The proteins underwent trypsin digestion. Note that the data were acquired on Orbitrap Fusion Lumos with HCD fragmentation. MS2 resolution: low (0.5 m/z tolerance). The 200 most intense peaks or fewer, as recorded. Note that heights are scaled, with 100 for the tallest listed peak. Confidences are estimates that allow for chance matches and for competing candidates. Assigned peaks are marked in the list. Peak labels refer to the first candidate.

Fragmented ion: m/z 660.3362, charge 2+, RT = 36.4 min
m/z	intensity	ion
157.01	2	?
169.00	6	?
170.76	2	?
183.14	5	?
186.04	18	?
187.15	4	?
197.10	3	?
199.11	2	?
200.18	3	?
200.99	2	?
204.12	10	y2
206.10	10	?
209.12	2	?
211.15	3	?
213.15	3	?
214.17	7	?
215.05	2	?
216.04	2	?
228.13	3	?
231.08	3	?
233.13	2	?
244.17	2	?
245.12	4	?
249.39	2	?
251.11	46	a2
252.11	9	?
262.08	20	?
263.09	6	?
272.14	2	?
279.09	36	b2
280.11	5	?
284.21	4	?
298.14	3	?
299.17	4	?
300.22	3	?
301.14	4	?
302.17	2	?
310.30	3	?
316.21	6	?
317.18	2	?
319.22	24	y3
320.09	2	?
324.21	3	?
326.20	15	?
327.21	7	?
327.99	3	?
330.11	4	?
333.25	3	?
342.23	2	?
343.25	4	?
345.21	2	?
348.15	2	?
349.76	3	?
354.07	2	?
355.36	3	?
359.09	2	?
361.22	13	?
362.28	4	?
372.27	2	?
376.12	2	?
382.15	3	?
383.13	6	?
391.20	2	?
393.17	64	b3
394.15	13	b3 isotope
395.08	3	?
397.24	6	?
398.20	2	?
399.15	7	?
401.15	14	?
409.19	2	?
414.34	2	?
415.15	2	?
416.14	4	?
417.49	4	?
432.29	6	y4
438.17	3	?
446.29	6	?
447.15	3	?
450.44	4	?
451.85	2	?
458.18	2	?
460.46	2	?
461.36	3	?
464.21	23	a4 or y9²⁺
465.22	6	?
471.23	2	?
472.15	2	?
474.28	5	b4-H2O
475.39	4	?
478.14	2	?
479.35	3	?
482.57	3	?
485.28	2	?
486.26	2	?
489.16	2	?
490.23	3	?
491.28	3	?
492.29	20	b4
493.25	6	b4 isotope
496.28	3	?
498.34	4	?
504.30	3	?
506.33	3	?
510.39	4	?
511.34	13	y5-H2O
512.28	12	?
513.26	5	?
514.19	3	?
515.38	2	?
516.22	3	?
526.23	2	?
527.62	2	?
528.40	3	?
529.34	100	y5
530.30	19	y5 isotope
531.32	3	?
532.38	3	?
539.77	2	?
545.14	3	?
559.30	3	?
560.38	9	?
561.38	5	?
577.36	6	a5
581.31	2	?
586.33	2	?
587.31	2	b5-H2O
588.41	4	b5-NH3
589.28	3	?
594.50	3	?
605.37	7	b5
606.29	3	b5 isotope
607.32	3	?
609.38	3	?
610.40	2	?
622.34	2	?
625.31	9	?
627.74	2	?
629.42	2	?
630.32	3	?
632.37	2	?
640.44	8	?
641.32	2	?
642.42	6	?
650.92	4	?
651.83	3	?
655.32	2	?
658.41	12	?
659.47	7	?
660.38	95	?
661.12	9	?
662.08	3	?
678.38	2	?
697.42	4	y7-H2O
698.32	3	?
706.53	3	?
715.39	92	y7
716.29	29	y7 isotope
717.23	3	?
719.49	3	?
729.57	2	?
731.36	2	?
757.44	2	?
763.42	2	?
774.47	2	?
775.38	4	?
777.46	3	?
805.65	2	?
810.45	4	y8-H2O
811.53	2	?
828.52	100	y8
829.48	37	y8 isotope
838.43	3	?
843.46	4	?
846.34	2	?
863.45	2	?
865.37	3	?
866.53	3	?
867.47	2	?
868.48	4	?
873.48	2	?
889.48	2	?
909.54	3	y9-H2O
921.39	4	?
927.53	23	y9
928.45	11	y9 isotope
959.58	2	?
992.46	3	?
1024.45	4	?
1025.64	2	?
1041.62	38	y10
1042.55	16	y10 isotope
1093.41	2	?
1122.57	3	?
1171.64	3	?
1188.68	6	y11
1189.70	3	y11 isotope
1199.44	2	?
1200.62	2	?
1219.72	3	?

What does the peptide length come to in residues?
The peptide has 12 residues.

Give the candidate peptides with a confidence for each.
MFNVLGEPIDGK
Confidence: 0.99
Alternatives: none

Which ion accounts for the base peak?
The ion y5 accounts for m/z 529.34: the last 5 residues (PIDGK), charge 1+.